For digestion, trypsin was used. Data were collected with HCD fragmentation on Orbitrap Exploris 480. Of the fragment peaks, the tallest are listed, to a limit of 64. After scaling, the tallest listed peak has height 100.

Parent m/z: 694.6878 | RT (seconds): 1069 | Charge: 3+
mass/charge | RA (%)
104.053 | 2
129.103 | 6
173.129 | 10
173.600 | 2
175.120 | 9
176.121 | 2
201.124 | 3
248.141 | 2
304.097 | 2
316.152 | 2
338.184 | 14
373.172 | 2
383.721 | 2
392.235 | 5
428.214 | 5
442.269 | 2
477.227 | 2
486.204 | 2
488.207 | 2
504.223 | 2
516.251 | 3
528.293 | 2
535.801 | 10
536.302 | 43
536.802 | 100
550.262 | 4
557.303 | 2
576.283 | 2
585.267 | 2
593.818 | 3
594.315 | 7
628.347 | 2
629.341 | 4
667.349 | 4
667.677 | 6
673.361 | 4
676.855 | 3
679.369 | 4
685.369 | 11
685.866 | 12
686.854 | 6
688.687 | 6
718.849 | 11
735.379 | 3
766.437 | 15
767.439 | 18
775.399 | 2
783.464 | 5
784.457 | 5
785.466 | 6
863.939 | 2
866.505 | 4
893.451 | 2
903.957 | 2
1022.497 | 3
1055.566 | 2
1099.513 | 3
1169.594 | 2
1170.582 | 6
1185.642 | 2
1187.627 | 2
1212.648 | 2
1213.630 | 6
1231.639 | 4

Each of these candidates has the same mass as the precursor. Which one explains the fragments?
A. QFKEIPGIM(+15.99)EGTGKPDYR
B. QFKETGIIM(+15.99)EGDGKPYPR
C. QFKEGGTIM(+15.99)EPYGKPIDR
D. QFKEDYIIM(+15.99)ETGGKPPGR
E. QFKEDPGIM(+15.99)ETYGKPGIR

Candidate A.

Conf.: secure
Assigned peaks:
175.120,y1
338.184,y2
550.262,y4
735.379,y6
893.451,y8
1022.497,y9
585.267,y10++
718.849,y13++
775.399,y14++
903.957,y16++
686.854,y13-CH4SO++
516.251,b4-NH3
628.347,b5-H2O
629.341,b5-NH3
863.939,b16-H2O++
248.141,a2
688.687,parent-H2O+++
104.053,immonium M
176.121,y1 M+1